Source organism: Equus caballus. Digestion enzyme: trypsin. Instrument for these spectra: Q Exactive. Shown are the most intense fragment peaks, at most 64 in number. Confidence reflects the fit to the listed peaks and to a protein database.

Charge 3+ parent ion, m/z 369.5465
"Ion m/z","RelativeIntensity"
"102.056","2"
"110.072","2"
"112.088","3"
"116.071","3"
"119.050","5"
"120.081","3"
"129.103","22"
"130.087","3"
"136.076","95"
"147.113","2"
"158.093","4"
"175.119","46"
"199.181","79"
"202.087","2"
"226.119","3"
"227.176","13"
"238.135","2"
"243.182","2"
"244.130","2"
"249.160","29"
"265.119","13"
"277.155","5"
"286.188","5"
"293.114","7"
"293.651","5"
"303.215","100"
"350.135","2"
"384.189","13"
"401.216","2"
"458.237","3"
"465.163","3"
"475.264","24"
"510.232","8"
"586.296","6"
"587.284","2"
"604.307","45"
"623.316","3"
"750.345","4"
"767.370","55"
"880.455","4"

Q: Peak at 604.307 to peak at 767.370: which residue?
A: The observed gap, 163.063, agrees with the residue mass of tyrosine (Y), 163.063.

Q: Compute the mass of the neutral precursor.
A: Mass (neutral) 1105.618 Da, computed as (m/z − 1.00728) × 3.

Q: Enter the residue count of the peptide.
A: A total of 9 residues.

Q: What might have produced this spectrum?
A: LLIYEGN(+0.98)KR, confident, 99%

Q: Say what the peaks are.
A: y1 at 175.119 | y2 at 303.215 | y4 at 475.264 | y4++ at 238.135 | y5 at 604.307 | y6 at 767.370 | y6++ at 384.189 | y7 at 880.455 | b2 at 227.176 | y1-NH3 at 158.093 | y2-NH3 at 286.188 | y3-NH3 at 401.216 | y4-NH3 at 458.237 | y5-H2O at 586.296 | y5-NH3 at 587.284 | y5-H2O++ at 293.651 | y6-NH3 at 750.345 | a2 at 199.181 | internal-N(+0.98)K at 244.130 | internal-IY-CO at 249.160 | internal-YE-CO at 265.119 | internal-IY at 277.155 | internal-YE at 293.114 | internal-YEG at 350.135 | internal-YEGN(+0.98) at 465.163 | imm(E) at 102.056 | imm(R-NH3) at 112.088 | imm(Y) at 136.076

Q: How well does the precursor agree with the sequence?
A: Computed m/z 369.5450, giving +4.1 ppm error.

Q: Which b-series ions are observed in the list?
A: b2.

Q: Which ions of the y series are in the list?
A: y1, y2, y4, y5, y6 and y7.